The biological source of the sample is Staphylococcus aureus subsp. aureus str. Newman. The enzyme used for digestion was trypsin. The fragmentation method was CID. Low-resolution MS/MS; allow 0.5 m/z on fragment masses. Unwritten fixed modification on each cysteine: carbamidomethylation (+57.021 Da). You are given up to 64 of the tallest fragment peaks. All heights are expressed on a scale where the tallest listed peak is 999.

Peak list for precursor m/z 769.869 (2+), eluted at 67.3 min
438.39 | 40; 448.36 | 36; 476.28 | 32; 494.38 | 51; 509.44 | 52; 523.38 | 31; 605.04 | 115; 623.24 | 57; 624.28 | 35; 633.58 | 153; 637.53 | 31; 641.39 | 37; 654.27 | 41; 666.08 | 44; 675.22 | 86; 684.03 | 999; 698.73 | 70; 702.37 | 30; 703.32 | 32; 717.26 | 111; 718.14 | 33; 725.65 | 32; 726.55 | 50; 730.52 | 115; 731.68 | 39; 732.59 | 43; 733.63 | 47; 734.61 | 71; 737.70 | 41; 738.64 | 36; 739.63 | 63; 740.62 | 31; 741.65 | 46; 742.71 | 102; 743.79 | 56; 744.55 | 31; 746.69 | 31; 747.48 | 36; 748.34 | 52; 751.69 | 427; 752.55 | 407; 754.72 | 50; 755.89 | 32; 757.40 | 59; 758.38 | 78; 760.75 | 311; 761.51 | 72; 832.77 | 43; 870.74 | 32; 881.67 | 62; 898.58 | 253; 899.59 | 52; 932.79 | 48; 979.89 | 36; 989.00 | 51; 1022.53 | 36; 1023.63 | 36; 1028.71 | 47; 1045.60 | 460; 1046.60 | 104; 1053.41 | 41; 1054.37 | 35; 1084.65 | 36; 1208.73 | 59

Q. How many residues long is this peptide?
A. A total of 13 residues.

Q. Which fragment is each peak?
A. 438.39 y3 | 509.44 y4 | 637.53 y5 | 751.69 y6 | 898.58 y7 | 1045.60 y8 | 1208.73 y9 | 605.04 y9^2+ | 633.58 y10^2+ | 684.03 y11^2+ | 494.38 b5 | 641.39 b6 | 1028.71 y8-NH3 | 675.22 y11-H2O^2+ | 476.28 b5-H2O | 760.75 parent-H2O^2+ | 899.59 y7 iso1 | 1046.60 y8 iso1

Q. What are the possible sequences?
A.
- GDTGYFFNQAYKK (confident, 99%)

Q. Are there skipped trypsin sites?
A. Cleavage did not occur after K12; the total is 1.

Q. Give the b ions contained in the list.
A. b5 and b6.